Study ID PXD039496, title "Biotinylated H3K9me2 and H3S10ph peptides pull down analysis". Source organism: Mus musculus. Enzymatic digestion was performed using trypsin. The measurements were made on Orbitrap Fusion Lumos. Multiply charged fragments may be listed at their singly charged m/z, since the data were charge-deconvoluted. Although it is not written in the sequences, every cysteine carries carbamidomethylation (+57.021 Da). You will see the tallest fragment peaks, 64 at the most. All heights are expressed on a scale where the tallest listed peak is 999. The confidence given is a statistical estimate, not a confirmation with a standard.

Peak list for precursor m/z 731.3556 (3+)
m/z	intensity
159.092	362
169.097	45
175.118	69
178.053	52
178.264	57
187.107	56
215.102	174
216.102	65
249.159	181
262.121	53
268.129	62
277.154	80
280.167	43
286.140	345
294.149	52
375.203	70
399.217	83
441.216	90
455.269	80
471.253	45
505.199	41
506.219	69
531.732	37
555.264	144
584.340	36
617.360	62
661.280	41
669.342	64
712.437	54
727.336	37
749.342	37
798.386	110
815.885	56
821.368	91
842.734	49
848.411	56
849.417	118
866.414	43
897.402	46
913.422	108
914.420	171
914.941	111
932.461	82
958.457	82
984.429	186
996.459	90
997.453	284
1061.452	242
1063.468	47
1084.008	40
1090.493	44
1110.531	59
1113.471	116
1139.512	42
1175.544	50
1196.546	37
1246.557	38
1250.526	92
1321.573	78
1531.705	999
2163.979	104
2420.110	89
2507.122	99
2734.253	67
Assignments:
  175.118 y1
  249.159 a2
  268.129 int. SPT-H2O
  277.154 b2
  286.140 int. SPT
  506.219 y4
  661.280 y11(2+)
  815.885 y14(2+)
  821.368 y7
  866.414 y15(2+)
  914.941 y16(2+)
  958.457 y17(2+)
  984.429 y8
  1113.471 y9
  1250.526 y10
  1321.573 y11
  1531.705 y13
Plausible peptides:
1. LYSPTVPLAHEYSVESEDR (prob. 0.99)
Mods: none; Backbone bonds with an ion: 12 of 18; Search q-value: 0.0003; Measured neutral mass: 2191.045 Da; Order not fixed by the main ion series: L1-Y2, P7-L8, S13-E15, S16-D18